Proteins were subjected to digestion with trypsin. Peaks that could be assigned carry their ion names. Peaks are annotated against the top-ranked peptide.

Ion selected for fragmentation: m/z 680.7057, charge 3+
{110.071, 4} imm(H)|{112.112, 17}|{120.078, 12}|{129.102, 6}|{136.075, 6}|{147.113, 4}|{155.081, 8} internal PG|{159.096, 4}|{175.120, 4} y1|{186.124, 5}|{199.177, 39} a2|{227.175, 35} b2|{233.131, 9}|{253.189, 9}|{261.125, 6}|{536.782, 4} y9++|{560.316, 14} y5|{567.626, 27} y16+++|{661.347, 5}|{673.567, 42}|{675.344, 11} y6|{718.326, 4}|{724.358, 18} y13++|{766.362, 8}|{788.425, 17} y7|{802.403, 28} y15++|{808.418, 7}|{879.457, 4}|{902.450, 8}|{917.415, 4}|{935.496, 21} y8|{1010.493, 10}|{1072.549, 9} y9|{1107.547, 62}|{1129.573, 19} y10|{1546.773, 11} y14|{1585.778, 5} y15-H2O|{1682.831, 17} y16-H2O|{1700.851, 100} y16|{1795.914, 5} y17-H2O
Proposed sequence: LILPGVGNFGHFLDNLASR (0.99)
Modified residues: none
Chemical formula: C94H146N26O25
Calculated mass: 2039.0952 Da
Share of listed intensity explained: 63%
Bonds covered: 12 of 18
Neutral mass: 2039.095 Da
Order taken from the database: G7-F9, N15-S18